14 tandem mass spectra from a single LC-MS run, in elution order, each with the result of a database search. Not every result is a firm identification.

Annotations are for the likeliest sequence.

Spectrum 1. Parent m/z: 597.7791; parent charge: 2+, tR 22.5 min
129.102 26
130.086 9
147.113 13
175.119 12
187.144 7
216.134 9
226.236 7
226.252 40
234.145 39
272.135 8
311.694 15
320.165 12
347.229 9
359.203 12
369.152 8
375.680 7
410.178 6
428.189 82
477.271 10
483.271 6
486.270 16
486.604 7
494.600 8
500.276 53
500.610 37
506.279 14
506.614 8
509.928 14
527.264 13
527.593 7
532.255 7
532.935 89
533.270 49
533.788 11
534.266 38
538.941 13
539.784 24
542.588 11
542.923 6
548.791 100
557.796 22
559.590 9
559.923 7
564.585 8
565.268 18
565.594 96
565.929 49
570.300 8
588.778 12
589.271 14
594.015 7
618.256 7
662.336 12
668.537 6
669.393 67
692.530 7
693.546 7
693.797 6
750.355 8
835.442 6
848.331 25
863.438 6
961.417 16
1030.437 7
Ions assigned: 147.113 [y1 +K]; 234.145 [y2 +S]; 347.229 [y3 +I]; 669.393 [y6 +PPQ]; 272.135 [b2 +RD]; 848.331 [b7]; 961.417 [b8 +I]; 129.102 [y1-H2O]; 130.086 [y1-NH3]; 216.134 [y2-H2O]; 428.189 [b4-H3PO4]; 750.355 [b7-H3PO4]; 375.680 [b7-H3PO4++]; 863.438 [b8-H3PO4]; 1030.437 [b9-H2O]; 548.791 [parent-H3PO4++]; 588.778 [parent-H2O++]; 589.271 [parent-NH3++]
Peptide: RDSS(ph)PPQISK
Estimated confidence: 85%
Alternatives: RDS(ph)SPPQISK (prob. 15%)
The peaks do not settle the modification site.
Cleavages seen: 5 of 9 | Measured neutral mass: 1193.544 Da | Stretches of unproven order: R1-D2, S3-S4, P5-Q7

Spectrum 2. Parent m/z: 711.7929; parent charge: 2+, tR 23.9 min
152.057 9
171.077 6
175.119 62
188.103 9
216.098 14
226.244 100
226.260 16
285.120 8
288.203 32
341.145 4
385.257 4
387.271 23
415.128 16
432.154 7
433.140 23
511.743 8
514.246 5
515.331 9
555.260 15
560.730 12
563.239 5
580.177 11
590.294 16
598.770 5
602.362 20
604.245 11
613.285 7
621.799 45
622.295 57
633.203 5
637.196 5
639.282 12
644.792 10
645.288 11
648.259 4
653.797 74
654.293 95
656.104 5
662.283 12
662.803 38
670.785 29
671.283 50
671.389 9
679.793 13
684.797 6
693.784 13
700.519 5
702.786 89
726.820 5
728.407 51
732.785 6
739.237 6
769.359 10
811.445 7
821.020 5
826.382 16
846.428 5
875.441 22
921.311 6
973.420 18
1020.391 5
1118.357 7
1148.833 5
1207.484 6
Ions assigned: 175.119 [y1 +R]; 288.203 [y2 +I]; 387.271 [y3 +V]; 515.331 [y4 +Q]; 602.362 [y5 +S]; 769.359 [y6 +S(ph)]; 826.382 [y7 +G]; 973.420 [y8 +M(ox)]; 560.730 [y9++ +M(ox)]; 1207.484 [y10 +S]; 604.245 [y10++]; 216.098 [b2 +QS]; 671.389 [y6-H3PO4]; 728.407 [y7-H3PO4]; 875.441 [y8-H3PO4]; 511.743 [y9-H3PO4++]; 555.260 [y10-H3PO4++]; 598.770 [y11-H3PO4++]; 285.120 [b3-H2O]; 432.154 [b4-H2O]; 433.140 [b4-NH3]; 580.177 [b5-NH3]; 637.196 [b6-NH3]; 1118.357 [b10-NH3]; 188.103 [a2]; 662.803 [parent-H3PO4++]; 679.793 [parent-CH4SO++]; 702.786 [parent-H2O++]
Peptide: QSSM(ox)M(ox)GS(ph)SQVIR
Estimated confidence: 98%
Cleavages seen: 10 of 11 | Measured neutral mass: 1421.571 Da | Stretches of unproven order: Q1-S2

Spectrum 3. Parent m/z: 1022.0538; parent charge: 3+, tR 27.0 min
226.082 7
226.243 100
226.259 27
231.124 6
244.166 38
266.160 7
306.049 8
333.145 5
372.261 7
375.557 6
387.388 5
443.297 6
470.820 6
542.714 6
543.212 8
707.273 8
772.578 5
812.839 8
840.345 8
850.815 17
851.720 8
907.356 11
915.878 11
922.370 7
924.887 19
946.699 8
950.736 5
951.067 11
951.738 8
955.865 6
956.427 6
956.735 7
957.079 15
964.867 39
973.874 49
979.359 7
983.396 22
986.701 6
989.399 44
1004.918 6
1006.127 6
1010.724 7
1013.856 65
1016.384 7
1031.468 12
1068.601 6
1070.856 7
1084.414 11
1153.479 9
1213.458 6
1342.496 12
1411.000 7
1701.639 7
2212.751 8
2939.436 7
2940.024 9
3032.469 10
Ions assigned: 244.166 [y2 +PK]; 372.261 [y3 +K]; 443.297 [y4 +A]; 979.359 [y25+++]; 266.160 [b2 +KH]; 840.345 [b7]; 1084.414 [b9 +ED]; 542.714 [b9++]; 1213.458 [b10 +E]; 1342.496 [b11 +E]; 707.273 [b12++ +A]; 850.815 [b15++ +GDD]; 907.356 [b16++ +I]; 964.867 [b17++ +D]; 1411.000 [b24++]; 1153.479 [y10-H3PO4]; 812.839 [y15-H3PO4++]; 955.865 [b17-H2O++]; 989.399 [parent-H3PO4+++]; 1016.384 [parent-NH3+++]; 543.212 [b9++ iso1]
Peptide: KHTDDQDEDEEAGDDIDTS(ph)S(ph)EEAKPK
Estimated confidence: 55%
Alternatives: KHTDDQDEDEEAGDDIDT(ph)SS(ph)EEAKPK (prob. 20%); KHTDDQDEDEEAGDDIDT(ph)S(ph)SEEAKPK (prob. 10%)
The peaks do not settle the modification site.
Measured neutral mass: 3063.140 Da

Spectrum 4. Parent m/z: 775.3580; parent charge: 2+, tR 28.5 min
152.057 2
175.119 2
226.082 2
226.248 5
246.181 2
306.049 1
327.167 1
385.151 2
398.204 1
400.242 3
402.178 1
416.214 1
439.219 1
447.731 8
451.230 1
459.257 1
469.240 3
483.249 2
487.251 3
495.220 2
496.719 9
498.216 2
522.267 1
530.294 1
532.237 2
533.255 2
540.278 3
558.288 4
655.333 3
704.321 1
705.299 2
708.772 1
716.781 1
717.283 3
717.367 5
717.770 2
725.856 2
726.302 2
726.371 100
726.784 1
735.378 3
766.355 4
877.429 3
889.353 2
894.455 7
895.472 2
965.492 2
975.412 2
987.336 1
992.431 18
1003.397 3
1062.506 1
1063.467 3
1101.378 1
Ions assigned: 175.119 [y1 +R]; 498.216 [y3 +RS(ph)]; 992.431 [y8]; 496.719 [y8++]; 1063.467 [y9 +A]; 532.237 [y9++]; 704.321 [y13++]; 487.251 [b6]; 558.288 [b7 +A]; 400.242 [y3-H3PO4]; 894.455 [y8-H3PO4]; 975.412 [y8-NH3]; 447.731 [y8-H3PO4++]; 965.492 [y9-H3PO4]; 483.249 [y9-H3PO4++]; 469.240 [b6-H2O]; 540.278 [b7-H2O]; 459.257 [a6]; 530.294 [a7]; 726.371 [parent-H3PO4++]; 766.355 [parent-H2O++]; 495.220 [int. PPNAD]
Peptide: AASGSLAPPNADRS(ph)R
Estimated confidence: 90%
Cleavages seen: 5 of 14 | Measured neutral mass: 1548.701 Da | Stretches of unproven order: S3-L6, P8-D12, R13-S14

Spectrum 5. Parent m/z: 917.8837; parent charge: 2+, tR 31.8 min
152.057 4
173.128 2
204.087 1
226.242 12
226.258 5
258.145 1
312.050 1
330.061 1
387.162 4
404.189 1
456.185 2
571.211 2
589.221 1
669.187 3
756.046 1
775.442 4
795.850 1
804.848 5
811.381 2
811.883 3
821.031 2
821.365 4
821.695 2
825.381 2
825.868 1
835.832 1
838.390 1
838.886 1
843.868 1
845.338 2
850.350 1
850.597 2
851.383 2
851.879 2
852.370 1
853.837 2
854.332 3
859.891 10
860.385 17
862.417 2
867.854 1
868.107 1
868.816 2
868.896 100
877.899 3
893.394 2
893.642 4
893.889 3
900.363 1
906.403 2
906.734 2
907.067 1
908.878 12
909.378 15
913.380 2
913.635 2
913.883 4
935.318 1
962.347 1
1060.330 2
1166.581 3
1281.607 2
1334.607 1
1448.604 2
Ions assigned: 775.442 [y7]; 1166.581 [y10 +EFD]; 1281.607 [y11 +D]; 1448.604 [y12 +S(ph)]; 387.162 [b3 +DRD]; 669.187 [b5 +S(ph)D]; 1060.330 [b8 +EFD]; 811.381 [y14-H3PO4++]; 456.185 [b4-H3PO4]; 571.211 [b5-H3PO4]; 962.347 [b8-H3PO4]; 795.850 [b14-H3PO4++]; 835.832 [b14-H2O++]; 868.896 [parent-H3PO4++]; 908.878 [parent-H2O++]; 909.378 [parent-NH3++]; 811.883 [y14-H3PO4++ iso1]
Peptide: DRDS(ph)DEFDRGQSSLK
Estimated confidence: 90%
Cleavages seen: 4 of 14 | Measured neutral mass: 1833.753 Da | Stretches of unproven order: D1-D3, E6-D8, R9-K15

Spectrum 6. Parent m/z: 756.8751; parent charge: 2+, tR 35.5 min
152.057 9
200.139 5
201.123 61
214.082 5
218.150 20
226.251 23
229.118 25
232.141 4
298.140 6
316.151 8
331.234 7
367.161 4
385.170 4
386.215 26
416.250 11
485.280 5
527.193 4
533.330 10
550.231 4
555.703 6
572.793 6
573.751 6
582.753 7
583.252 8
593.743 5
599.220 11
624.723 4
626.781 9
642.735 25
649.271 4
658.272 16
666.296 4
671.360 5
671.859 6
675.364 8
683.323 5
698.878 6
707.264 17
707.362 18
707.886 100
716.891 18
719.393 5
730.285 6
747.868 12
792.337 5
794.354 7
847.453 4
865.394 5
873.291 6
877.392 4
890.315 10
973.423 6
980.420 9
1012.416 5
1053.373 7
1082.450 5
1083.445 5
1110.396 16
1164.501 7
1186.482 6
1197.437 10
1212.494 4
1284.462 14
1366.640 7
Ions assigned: 218.150 [y2 +AK]; 331.234 [y3 +L]; 533.330 [y5 +TT]; 719.393 [y7 +AD]; 847.453 [y8 +Q]; 666.296 [b5]; 794.354 [b6 +Q]; 865.394 [b7 +A]; 980.420 [b8 +D]; 1366.640 [b12]; 200.139 [y2-H2O]; 201.123 [y2-NH3]; 649.271 [b5-NH3]; 1164.501 [b10-H2O]; 582.753 [b10-H2O++]; 583.252 [b10-NH3++]; 707.886 [parent-H3PO4++]; 747.868 [parent-H2O++]
Peptide: TRS(ph)QLQADTTLAK
Estimated confidence: 60%
Alternatives: T(ph)RSQLQADTTLAK (prob. 40%)
The peaks do not settle the modification site.
Measured neutral mass: 1511.736 Da

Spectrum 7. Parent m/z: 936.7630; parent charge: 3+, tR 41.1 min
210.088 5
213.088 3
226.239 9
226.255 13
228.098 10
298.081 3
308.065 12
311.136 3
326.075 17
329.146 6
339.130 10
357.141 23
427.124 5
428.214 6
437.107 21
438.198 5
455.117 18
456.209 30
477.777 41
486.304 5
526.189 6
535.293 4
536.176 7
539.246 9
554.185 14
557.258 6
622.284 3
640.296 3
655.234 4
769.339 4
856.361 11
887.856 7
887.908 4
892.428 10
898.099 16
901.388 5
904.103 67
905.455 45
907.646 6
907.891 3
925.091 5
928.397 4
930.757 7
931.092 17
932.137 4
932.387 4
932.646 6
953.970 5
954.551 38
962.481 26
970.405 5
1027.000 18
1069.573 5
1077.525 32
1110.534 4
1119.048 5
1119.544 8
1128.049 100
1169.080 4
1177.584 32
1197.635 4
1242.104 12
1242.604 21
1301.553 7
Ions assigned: 486.304 [y4]; 954.551 [y8]; 477.777 [y8++]; 1069.573 [y9 +D]; 535.293 [y9++]; 1197.635 [y10 +Q]; 905.455 [y16++]; 962.481 [y17++ +N]; 1027.000 [y18++ +E]; 1077.525 [y19++ +T]; 1128.049 [y20++ +T]; 1177.584 [y21++ +V]; 1242.104 [y22++ +E]; 326.075 [b3 +S(ph)GT]; 455.117 [b4 +E]; 554.185 [b5 +V]; 655.234 [b6 +T]; 953.970 [y17-NH3++]; 1119.048 [y20-H2O++]; 1119.544 [y20-NH3++]; 1169.080 [y21-NH3++]; 228.098 [b3-H3PO4]; 308.065 [b3-H2O]; 357.141 [b4-H3PO4]; 437.107 [b4-H2O]; 456.209 [b5-H3PO4]; 536.176 [b5-H2O]; 557.258 [b6-H3PO4]; 901.388 [b9-H3PO4]; 298.081 [a3]; 427.124 [a4]; 526.189 [a5]; 904.103 [parent-H3PO4+++]; 930.757 [parent-H2O+++]; 931.092 [parent-NH3+++]; 213.088 [int. DP]; 1242.604 [y22++ iso1]
Peptide: S(ph)GTEVTTENPSGEELQDPSQRPNKK
Estimated confidence: 80%
Alternatives: SGT(ph)EVTTENPSGEELQDPSQRPNKK (prob. 5%)
The peaks do not settle the modification site.
Measured neutral mass: 2807.267 Da

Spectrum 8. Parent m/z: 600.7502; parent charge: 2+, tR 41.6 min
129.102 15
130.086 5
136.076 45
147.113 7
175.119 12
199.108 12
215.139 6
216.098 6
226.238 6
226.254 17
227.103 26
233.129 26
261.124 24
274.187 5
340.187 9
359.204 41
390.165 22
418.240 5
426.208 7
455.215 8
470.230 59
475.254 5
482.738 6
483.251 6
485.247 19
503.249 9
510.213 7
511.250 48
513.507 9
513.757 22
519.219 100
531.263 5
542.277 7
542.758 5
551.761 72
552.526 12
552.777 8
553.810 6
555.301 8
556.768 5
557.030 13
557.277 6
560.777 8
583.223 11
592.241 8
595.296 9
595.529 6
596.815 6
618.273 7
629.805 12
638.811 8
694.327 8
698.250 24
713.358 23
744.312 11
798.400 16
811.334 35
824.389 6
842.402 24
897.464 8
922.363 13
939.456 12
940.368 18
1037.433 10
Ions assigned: 175.119 [y1 +R]; 359.204 [y3 +PS]; 583.223 [y5 +GS(ph)]; 698.250 [y6 +D]; 811.334 [y7 +L]; 1037.433 [y9 +PE]; 519.219 [y9++]; 261.124 [b2 +YP]; 390.165 [b3 +E]; 503.249 [b4 +L]; 618.273 [b5 +D]; 713.358 [y7-H3PO4]; 842.402 [y8-H3PO4]; 922.363 [y8-H2O]; 939.456 [y9-H3PO4]; 470.230 [y9-H3PO4++]; 510.213 [y9-H2O++]; 233.129 [a2]; 475.254 [a4]; 551.761 [parent-H3PO4++]; 592.241 [parent-NH3++]; 199.108 [int. PE-CO]; 227.103 [int. PE]; 340.187 [int. PEL]; 455.215 [int. PELD]; 136.076 [imm(Y)]
Peptide: YPELDGS(ph)PSR
Estimated confidence: 98%
Cleavages seen: 7 of 9 | Measured neutral mass: 1199.486 Da | Stretches of unproven order: G6-S7, P8-S9

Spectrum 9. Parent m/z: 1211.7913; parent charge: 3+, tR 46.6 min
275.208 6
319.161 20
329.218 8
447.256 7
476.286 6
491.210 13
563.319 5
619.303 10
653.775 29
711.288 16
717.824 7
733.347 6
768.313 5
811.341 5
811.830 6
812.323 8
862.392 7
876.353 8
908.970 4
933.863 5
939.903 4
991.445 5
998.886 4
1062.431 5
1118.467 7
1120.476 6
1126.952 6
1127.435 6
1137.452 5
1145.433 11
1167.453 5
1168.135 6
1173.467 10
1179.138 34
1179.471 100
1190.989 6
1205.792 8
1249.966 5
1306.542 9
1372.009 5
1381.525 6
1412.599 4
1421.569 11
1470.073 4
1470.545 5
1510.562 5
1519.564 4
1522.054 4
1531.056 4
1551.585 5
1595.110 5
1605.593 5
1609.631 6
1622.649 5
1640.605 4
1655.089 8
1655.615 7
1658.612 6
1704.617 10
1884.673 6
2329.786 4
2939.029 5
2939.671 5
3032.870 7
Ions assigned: 319.161 [y3 +GDK]; 491.210 [y5 +GD]; 619.303 [y6 +K]; 733.347 [y7 +N]; 862.392 [y8 +E]; 991.445 [y9 +E]; 1120.476 [y10 +E]; 1306.542 [y12 +GE]; 653.775 [y12++]; 811.341 [y15++ +SNN]; 329.218 [b3 +KVT]; 476.286 [b4 +F]; 563.319 [b5 +S]; 1137.452 [b9]; 1381.525 [b11 +ED]; 1510.562 [b12 +E]; 876.353 [b7-NH3]; 1412.599 [b12-H3PO4]; 1179.138 [parent-H3PO4+++]; 1205.792 [parent-H2O+++]; 1179.471 [parent-H3PO4+++ iso1]
Peptide: KVTFSYS(ph)EDEDEEEDESNNGEEEENKGDGDK
Estimated confidence: 70%
Alternatives: KVTFSY(ph)SEDEDEEEDESNNGEEEENKGDGDK (prob. 25%)
The peaks do not settle the modification site.
Measured neutral mass: 3632.352 Da

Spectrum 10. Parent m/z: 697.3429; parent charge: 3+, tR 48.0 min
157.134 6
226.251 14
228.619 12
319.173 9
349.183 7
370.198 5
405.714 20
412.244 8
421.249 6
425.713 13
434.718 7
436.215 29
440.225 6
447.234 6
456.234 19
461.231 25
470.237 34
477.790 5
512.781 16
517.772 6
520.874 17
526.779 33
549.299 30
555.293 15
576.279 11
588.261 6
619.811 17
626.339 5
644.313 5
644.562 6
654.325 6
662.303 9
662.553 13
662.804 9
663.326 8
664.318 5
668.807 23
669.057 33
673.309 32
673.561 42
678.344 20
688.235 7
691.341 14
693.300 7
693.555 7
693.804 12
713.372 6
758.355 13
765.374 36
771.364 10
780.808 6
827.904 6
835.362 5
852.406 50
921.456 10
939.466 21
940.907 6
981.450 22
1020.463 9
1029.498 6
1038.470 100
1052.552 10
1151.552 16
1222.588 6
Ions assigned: 349.183 [y3 +SSR]; 436.215 [y4 +S]; 549.299 [y5 +I]; 678.344 [y6 +E]; 765.374 [y7 +S]; 852.406 [y8 +S]; 981.450 [y9 +E]; 1038.470 [y10 +G]; 1151.552 [y11 +I]; 576.279 [y11++]; 1222.588 [y12 +A]; 434.718 [b7++]; 939.466 [b8 +A]; 470.237 [b8++]; 1052.552 [b9 +I]; 526.779 [b9++]; 555.293 [b10++ +G]; 619.811 [b11++ +E]; 663.326 [b12++ +S]; 771.364 [b14++ +SE]; 827.904 [b15++ +I]; 1020.463 [y10-H2O]; 425.713 [b7-H2O++]; 921.456 [b8-H2O]; 421.249 [b8-H3PO4++]; 461.231 [b8-H2O++]; 477.790 [b9-H3PO4++]; 517.772 [b9-H2O++]; 654.325 [b12-H2O++]; 691.341 [parent-H2O+++]
Peptide: KRTS(ph)TLTAIGESSEISSSR
Estimated confidence: 50%
Alternatives: KRTST(ph)LTAIGESSEISSSR (prob. 25%); KRT(ph)STLTAIGESSEISSSR (prob. 20%)
The peaks do not settle the modification site.
Measured neutral mass: 2089.007 Da

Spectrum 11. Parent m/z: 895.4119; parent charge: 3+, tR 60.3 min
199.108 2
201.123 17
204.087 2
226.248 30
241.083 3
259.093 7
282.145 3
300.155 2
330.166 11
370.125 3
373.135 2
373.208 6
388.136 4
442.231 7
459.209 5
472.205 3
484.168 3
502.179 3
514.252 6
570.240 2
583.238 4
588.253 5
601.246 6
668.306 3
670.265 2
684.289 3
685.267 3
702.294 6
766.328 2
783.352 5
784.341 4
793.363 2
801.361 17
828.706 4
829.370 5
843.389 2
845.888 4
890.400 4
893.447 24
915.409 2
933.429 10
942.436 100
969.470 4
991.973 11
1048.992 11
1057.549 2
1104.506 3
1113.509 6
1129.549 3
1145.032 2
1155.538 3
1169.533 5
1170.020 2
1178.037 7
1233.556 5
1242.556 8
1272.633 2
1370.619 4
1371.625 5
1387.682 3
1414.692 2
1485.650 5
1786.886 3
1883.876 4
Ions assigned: 373.208 [y3 +PEK]; 668.306 [y5 +KS(ph)]; 969.470 [y8 +TTV]; 1155.538 [y10 +AD]; 1370.619 [y13 +SGA]; 1485.650 [y14 +D]; 843.389 [y16++ +TV]; 1883.876 [y18 +PT]; 942.436 [y18++]; 991.973 [y19++ +V]; 1048.992 [y20++ +N]; 1113.509 [y21++ +E]; 1178.037 [y22++ +E]; 1242.556 [y23++ +E]; 828.706 [y23+++]; 201.123 [b2 +SI]; 330.166 [b3 +E]; 459.209 [b4 +E]; 588.253 [b5 +E]; 702.294 [b6 +N]; 801.361 [b7 +V]; 442.231 [y4-H3PO4]; 1057.549 [y10-H3PO4]; 1272.633 [y13-H3PO4]; 1387.682 [y14-H3PO4]; 893.447 [y18-H3PO4++]; 933.429 [y18-H2O++]; 1104.506 [y21-H2O++]; 1169.533 [y22-NH3++]; 1233.556 [y23-H2O++]; 570.240 [b5-H2O]; 684.289 [b6-H2O]; 685.267 [b6-NH3]; 783.352 [b7-H2O]; 784.341 [b7-NH3]; 199.108 [int. PT]; 241.083 [int. EE-H2O]; 259.093 [int. EE]; 282.145 [int. PTT-H2O]; 300.155 [int. PTT]; 370.125 [int. EEE-H2O]; 373.135 [int. EEN]; 388.136 [int. EEE]; 472.205 [int. EENV]; 502.179 [int. EEEN]; 514.252 [int. PTTVD]; 1371.625 [y13 iso1]
Peptide: SIEEENVPTTVDSGAADTTVKS(ph)PEK
Estimated confidence: 98%
Cleavages seen: 13 of 24 | Measured neutral mass: 2683.214 Da | Stretches of unproven order: S1-I2, P8-T9, T10-V11, S13-A15, A16-D17, T18-V20, K21-S22, P23-K25

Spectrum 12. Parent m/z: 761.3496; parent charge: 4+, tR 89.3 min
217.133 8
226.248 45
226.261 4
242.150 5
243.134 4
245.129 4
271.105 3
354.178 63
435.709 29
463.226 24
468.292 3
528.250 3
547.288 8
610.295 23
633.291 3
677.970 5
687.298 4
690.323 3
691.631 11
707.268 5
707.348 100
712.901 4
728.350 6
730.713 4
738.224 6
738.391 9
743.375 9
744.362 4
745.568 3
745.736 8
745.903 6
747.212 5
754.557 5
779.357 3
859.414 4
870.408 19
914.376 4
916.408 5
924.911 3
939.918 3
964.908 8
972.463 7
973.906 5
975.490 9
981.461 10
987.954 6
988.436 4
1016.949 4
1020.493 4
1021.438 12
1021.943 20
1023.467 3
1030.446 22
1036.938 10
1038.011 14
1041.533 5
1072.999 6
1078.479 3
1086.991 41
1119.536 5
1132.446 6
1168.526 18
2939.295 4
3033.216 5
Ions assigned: 463.226 [y5]; 610.295 [y6 +F]; 707.348 [y7 +P]; 354.178 [y7++]; 870.408 [y8 +Y]; 435.709 [y8++]; 1132.446 [b10]; 973.906 [b18++]; 1030.446 [b19++ +L]; 687.298 [b19+++]; 1086.991 [b20++ +I]; 1168.526 [b21++ +Y]; 779.357 [b21+++]; 690.323 [y7-NH3]; 271.105 [b3-H2O]; 924.911 [b18-H3PO4++]; 964.908 [b18-H2O++]; 981.461 [b19-H3PO4++]; 1021.438 [b19-H2O++]; 1021.943 [b19-NH3++]; 1038.011 [b20-H3PO4++]; 1078.479 [b20-NH3++]; 1119.536 [b21-H3PO4++]; 217.133 [int. PF-CO]; 245.129 [int. PF]
Peptide: SNSVTNS(ph)PHQPPHPDPSSLIYPFGSSGR
Estimated confidence: 55%
Alternatives: SNS(ph)VTNSPHQPPHPDPSSLIYPFGSSGR (prob. 20%); SNSVT(ph)NSPHQPPHPDPSSLIYPFGSSGR (prob. 10%); S(ph)NSVTNSPHQPPHPDPSSLIYPFGSSGR (prob. 5%)
The peaks do not settle the modification site.
Measured neutral mass: 3041.369 Da

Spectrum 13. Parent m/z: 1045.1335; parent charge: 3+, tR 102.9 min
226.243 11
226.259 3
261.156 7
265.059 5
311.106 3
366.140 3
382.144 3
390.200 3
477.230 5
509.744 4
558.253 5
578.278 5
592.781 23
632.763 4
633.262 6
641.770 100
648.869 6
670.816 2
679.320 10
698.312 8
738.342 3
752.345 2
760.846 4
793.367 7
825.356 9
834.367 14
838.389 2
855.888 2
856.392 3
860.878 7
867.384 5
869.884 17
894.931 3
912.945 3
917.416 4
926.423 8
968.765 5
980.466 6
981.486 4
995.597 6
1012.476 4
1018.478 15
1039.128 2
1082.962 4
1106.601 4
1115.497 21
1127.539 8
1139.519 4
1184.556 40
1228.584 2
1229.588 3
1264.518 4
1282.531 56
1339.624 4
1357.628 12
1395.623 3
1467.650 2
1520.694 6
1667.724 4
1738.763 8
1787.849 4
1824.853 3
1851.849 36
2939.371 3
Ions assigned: 261.156 [y3 +GGK]; 390.200 [y4 +E]; 477.230 [y5 +S]; 578.278 [y6 +T]; 679.320 [y7 +T]; 793.367 [y8 +N]; 1018.478 [y10 +PQ]; 509.744 [y10++]; 1282.531 [y12 +PS(ph)]; 641.770 [y12++]; 1395.623 [y13 +L]; 698.312 [y13++]; 738.342 [b7]; 867.384 [b8 +E]; 980.466 [b9 +L]; 1127.539 [b10 +F]; 1228.584 [b11 +T]; 1357.628 [b12 +E]; 1520.694 [b13 +Y]; 760.846 [b13++]; 1667.724 [b14 +M(ox)]; 834.367 [b14++]; 1738.763 [b15 +A]; 869.884 [b15++]; 1851.849 [b16 +L]; 926.423 [b16++]; 1184.556 [y12-H3PO4]; 1264.518 [y12-H2O]; 592.781 [y12-H3PO4++]; 632.763 [y12-H2O++]; 633.262 [y12-NH3++]; 1339.624 [b12-H2O]; 825.356 [b14-H2O++]; 860.878 [b15-H2O++]; 1787.849 [b16-CH4SO]; 917.416 [b16-H2O++]; 1012.476 [parent-H3PO4+++]; 1039.128 [parent-H2O+++]; 265.059 [int. PS(ph)]; 311.106 [int. YM(ox)]; 382.144 [int. YM(ox)A]; 1229.588 [b11 iso1]
Peptide: TVDDGIHELFTEYM(ox)ALPS(ph)PQNTTSEGGK
Estimated confidence: 99%
Cleavages seen: 17 of 27 | Measured neutral mass: 3132.379 Da | Stretches of unproven order: T1-H7, P17-S18, P19-Q20, G26-K28

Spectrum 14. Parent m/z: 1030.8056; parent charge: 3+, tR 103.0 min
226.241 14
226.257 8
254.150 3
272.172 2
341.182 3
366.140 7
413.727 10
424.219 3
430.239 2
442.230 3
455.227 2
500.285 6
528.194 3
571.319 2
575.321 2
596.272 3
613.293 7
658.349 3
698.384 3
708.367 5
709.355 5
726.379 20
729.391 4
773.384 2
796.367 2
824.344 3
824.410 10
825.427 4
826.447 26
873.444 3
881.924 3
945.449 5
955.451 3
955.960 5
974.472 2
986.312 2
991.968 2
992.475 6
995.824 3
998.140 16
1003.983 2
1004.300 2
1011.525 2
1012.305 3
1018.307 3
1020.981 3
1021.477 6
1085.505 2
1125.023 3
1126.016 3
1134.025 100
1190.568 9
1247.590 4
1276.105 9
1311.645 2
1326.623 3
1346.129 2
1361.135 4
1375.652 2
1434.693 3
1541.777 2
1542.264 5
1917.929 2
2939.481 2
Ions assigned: 272.172 [y2 +PR]; 430.239 [y4 +AS]; 729.391 [y7 +GLE]; 873.444 [y9 +GS]; 1434.693 [y14]; 824.410 [y16++ +GR]; 881.924 [y17++ +D]; 955.451 [y18++ +F]; 1020.981 [y19++ +M]; 1085.505 [y20++ +E]; 1134.025 [y21++ +P]; 1190.568 [y22++ +I]; 1247.590 [y23++ +N]; 1276.105 [y24++ +G]; 1326.623 [y25++ +T]; 1125.023 [y21-H2O++]; 254.150 [b3-H2O]; 341.182 [b4-H3PO4]; 442.230 [b5-H3PO4]; 613.293 [b7-H3PO4]; 726.379 [b8-H3PO4]; 945.449 [b18-H3PO4++]; 1361.135 [b27-H3PO4++]; 998.140 [parent-H3PO4+++]; 955.960 [y18++ iso1]; 1021.477 [y19++ iso1]
Peptide: ASLS(ph)TGNIPEMFDGRPSFTEGSGLEASPR
Estimated confidence: 90%
Alternatives: AS(ph)LSTGNIPEMFDGRPSFTEGSGLEASPR (prob. 5%)
The peaks do not settle the modification site.
Cleavages seen: 15 of 28 | Measured neutral mass: 3089.395 Da | Stretches of unproven order: A1-S4, G14-R15, P16-E20, G21-S22, G23-E25, A26-S27, P28-R29

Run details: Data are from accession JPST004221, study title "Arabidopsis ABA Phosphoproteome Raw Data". Source organism: Arabidopsis thaliana. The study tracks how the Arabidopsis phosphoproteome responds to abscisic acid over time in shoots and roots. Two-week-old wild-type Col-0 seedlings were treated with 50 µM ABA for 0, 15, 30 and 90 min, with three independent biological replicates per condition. Sample details: strain: Col-0; genotype: wild type; material: shoot; treatment: abscisic acid (ABA); dose: 50 µM; time: 90 min; extract: phosphopeptide enrichment (HAMMOC). The peptides come from proteins digested with trypsin. MS2 spectra: HCD, acquired on Q Exactive.